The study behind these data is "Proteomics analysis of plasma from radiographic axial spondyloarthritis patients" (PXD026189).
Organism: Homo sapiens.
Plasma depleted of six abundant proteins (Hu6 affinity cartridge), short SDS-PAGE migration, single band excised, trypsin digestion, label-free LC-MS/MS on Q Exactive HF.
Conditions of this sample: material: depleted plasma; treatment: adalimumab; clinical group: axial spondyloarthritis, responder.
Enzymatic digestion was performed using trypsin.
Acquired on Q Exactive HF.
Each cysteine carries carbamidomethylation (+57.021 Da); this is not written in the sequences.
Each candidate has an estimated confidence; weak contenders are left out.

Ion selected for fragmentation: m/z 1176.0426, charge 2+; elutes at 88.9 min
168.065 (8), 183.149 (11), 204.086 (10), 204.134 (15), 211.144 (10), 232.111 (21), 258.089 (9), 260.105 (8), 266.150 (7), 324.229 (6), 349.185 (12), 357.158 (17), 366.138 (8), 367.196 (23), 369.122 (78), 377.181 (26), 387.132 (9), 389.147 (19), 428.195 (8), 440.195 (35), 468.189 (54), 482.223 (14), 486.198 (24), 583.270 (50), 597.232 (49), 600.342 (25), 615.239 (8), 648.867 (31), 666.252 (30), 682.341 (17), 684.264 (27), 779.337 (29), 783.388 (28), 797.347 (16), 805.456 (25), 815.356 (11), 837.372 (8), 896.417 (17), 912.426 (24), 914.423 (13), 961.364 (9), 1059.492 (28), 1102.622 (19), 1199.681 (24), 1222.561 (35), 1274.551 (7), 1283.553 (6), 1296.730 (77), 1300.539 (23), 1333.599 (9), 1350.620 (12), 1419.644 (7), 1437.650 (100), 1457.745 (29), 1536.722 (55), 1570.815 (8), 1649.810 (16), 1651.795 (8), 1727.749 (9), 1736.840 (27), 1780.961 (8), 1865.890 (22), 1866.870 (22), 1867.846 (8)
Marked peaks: y2 at 204.134, int(CV-CO) at 232.111, int(PC) at 258.089, int(CV) at 260.105, y3-H2O at 349.185, int(PCV) at 357.158, y3 at 367.196, b3-H2O at 369.122, b3 at 387.132, int(CVE) at 389.147, b4-H2O at 468.189, y4 at 482.223, b4 at 486.198, y5 at 583.270, b5-H2O at 597.232, b5 at 615.239, y6 at 682.341, b6-H2O at 684.264, y7 at 783.388, b7-H2O at 797.347, b7 at 815.356, b8-H2O at 896.417, y8 at 912.426, b8 at 914.423, y9 at 1059.492, y10 at 1222.561, b11-H2O at 1274.551, y11-NH3 at 1333.599, y11 at 1350.620, y12-H2O at 1419.644, y12 at 1437.650, y13 at 1536.722, y14 at 1649.810, y15 at 1736.840, y16 at 1865.890
Proposed sequence: EPCVESLVSQYFQ(+0.98)TVTDYGK
Posterior probability: 0.99
Formula: C104H155N23O37S; Monoisotopic mass: 2350.0675 Da; Error: +1.3 ppm; Explained intensity: 63%; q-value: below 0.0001; From protein: Apolipoprotein A-II (APOA2, P02652); Protein positions: 27-46; Order not fixed by the main ion series: E1-C3, G19-K20